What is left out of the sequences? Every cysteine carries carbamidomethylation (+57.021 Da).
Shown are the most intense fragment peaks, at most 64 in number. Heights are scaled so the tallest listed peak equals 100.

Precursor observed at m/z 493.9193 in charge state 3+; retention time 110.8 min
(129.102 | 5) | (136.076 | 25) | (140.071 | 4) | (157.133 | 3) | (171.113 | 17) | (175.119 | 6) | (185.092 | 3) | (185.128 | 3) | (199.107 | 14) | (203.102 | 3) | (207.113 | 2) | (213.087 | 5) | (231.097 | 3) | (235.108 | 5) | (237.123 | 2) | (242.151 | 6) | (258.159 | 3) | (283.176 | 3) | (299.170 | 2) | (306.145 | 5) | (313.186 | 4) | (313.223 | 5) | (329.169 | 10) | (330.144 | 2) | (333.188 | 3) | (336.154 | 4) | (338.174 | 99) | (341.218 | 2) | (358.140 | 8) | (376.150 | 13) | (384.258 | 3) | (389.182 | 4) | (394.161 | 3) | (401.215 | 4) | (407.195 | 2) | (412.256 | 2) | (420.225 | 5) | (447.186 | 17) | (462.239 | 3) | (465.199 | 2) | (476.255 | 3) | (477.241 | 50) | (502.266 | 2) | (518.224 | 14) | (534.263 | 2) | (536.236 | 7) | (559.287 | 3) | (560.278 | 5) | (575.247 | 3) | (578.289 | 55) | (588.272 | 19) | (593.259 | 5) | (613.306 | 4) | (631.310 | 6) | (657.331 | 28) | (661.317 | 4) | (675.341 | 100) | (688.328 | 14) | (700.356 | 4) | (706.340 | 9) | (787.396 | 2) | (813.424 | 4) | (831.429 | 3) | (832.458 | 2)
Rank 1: ETYAALGVPTGSASR
Reliability: 99%
Lower-ranked matches: none in contention
Mods: none
Chemical formula: C63H102N18O23
Theoretical neutral mass: 1478.7365 Da
Share of listed intensity explained: 84%
Backbone bonds with an ion: 11 of 14
Measured neutral mass: 1478.736 Da
What each peak is:
- 136.076: Y immonium
- 157.133: AL-CO internal
- 171.113: LG internal
- 175.119: y1
- 185.128: AL internal
- 199.107: PT internal
- 203.102: a2
- 207.113: YA-CO internal
- 213.087: b2-H2O
- 231.097: b2
- 235.108: YA internal
- 242.151: ALG internal
- 306.145: YAA internal
- 313.186: AALG internal
- 329.169: y7-H2O++
- 333.188: y3
- 336.154: TYA internal
- 338.174: y7++
- 341.218: ALGV internal
- 376.150: b3-H2O
- 394.161: b3
- 407.195: TYAA internal
- 447.186: b4-H2O
- 465.199: b4
- 477.241: y5
- 518.224: b5-H2O
- 536.236: b5
- 560.278: y6-H2O
- 578.289: y6
- 631.310: b6-H2O
- 657.331: y7-H2O
- 675.341: y7
- 688.328: b7-H2O
- 706.340: b7
- 787.396: b8-H2O
- 813.424: y9-H2O
- 831.429: y9

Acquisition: Sample details: organism: Synechococcus; treatment: uninfected. Proteins were cut into peptides with trypsin. Recorded with HCD fragmentation (instrument: Q Exactive).